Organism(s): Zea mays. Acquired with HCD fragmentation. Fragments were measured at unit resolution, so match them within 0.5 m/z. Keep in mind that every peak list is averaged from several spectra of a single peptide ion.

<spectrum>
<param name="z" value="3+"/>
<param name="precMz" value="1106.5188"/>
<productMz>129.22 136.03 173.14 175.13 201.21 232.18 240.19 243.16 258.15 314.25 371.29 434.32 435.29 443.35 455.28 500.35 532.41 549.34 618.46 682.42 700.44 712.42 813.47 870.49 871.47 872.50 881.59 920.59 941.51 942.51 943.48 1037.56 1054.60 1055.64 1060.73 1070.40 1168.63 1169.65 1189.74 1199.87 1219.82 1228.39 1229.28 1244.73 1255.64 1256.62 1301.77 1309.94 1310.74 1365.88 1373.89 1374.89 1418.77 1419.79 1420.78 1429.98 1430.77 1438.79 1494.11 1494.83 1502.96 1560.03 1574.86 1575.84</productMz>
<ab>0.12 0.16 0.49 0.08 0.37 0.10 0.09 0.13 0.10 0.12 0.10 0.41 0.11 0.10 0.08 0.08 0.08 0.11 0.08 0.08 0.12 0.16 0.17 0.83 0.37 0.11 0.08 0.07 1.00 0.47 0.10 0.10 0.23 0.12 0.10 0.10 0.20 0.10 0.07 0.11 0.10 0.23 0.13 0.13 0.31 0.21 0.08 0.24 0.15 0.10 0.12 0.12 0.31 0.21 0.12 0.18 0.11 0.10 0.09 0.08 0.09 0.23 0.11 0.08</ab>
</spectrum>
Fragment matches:
  941.51 y9
  870.49 y8
  173.14 a2
  942.51 y9 isotope
  434.32 y4
  871.47 y8 isotope
  201.21 b2
  1255.64 y12
  1418.77 y13
  1309.94 y24(2+)
  1228.39 y23(2+)
  1054.60 y10
  1256.62 y12 isotope
  1419.79 y13 isotope
  1168.63 y11
  813.47 y7
  712.42 y6
  136.03 Y immonium
  1055.64 y10 isotope
  700.44 b6
  314.25 b3
  1199.87 y22(2+)
  1574.86 y15
  435.29 y4 isotope
  549.34 y5
  1037.56 y10-NH3
  1169.65 y11 isotope
  1060.73 y20-H2O(2+)
  443.35 b4
  232.18 y2
  1502.96 y27(2+)
  1575.84 y15 isotope
  175.13 y1
  532.41 y5-NH3
  682.42 b6-H2O
  920.59 b8
Candidate: TVLEQEYGPYHPDTLGVYSNLAGTYDAMGR
Reliability: 0.99
Modifications: none | Theoretical neutral mass: 3316.5347 Da | Backbone bonds with an ion: 19 of 29